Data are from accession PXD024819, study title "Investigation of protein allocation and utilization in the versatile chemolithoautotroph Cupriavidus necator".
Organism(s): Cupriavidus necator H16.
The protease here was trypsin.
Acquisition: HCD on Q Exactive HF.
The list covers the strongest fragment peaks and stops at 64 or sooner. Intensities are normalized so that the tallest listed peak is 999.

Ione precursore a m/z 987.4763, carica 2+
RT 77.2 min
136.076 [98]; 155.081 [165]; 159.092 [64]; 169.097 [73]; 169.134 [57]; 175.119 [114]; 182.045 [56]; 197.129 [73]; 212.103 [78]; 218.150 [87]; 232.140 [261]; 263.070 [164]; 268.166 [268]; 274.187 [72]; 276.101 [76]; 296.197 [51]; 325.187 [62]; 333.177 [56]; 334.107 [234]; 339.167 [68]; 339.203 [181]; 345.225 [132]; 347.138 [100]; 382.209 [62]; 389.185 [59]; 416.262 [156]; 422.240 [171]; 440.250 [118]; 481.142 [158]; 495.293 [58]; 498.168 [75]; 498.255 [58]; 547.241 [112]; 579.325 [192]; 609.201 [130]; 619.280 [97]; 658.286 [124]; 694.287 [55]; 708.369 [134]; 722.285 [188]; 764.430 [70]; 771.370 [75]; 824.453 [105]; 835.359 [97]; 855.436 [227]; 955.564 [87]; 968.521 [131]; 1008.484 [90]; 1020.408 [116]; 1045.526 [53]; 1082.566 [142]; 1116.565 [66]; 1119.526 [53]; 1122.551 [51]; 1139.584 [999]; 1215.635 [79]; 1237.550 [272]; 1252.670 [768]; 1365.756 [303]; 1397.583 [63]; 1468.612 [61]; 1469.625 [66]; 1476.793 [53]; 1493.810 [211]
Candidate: DM[+15.9949]AM[+15.9949]QLLGNLFEYALGR
Confidence in the match: 0.99
Runners-up: none
Calculated monoisotopic mass: 1972.9387 Da
Mass error: -0.3 ppm
Explained intensity: 61%
Bond coverage: 15 of 16
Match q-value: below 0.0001
Taxon: Cupriavidus necator
Residues whose order the peaks leave open: D1-M2
What each peak is: y10 at 1139.584 | y11 at 1252.670 | y12 at 1365.756 | y2 at 232.140 | b3 at 334.107 | y7 at 855.436 | y13 at 1493.810 | y5 at 579.325 | b6 at 722.285 | b2 at 263.070 | b4 at 481.142 | y4 at 416.262 | y9 at 1082.566 | y6 at 708.369 | y3 at 345.225 | y8 at 968.521 | b5 at 609.201 | b6-CH4SO at 658.286 | y1 at 175.119 | internal-AM[+15.9949]Q at 347.138 | immonium Y at 136.076 | internal-M[+15.9949]Q at 276.101 | b7-CH4SO at 771.370 | internal-M[+15.9949]QL at 389.185 | a6 at 694.287 | y13-NH3 at 1476.793 | b10 at 1119.526 | y10-NH3 at 1122.551